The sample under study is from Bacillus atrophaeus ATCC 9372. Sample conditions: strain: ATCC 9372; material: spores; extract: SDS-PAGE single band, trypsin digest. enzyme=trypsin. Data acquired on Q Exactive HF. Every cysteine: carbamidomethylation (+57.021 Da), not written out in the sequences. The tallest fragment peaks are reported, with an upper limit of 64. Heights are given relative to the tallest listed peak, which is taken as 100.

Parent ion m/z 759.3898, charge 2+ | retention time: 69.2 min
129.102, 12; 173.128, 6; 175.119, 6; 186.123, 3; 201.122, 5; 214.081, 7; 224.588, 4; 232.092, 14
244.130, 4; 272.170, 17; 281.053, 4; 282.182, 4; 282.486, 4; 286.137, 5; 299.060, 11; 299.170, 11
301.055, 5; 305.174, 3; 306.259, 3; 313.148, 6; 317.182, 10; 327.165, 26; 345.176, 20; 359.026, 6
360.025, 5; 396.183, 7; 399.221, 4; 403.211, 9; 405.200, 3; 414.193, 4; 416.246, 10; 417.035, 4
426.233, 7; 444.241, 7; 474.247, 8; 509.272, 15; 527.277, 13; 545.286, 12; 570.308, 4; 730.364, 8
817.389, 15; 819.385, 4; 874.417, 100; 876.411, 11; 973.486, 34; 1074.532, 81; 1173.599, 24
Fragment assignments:
- y1 +R, 175.119
- y2 +P, 272.170
- y3 +M, 403.211
- y4 +A, 474.247
- y7 +NAA, 730.364
- y8 +S, 817.389
- y9 +G, 874.417
- y11 +TV, 1074.532
- y12 +V, 1173.599
- b3 +SGS, 232.092
- b4 +I, 345.176
- b5 +V, 444.241
- b6 +T, 545.286
- b11, 973.486
- b3-H2O, 214.081
- b4-H2O, 327.165
- b5-H2O, 426.233
- b6-H2O, 527.277
- a4, 317.182
- a5, 416.246
- int SI-CO, 173.128
- int SI, 201.122
- int VGS, 244.130
Interpretation: SGSIVTVGSNAAAMPR (high)
Calculated monoisotopic mass: 1516.7668 Da
Error: -1.1 ppm
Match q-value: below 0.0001
Protein match: 2,3-dihydro-2,3-dihydroxybenzoate dehydrogenase (BATR1942_13820, A0ABN3ZC78)
Order not fixed by the main ion series: S1-S3, N10-A11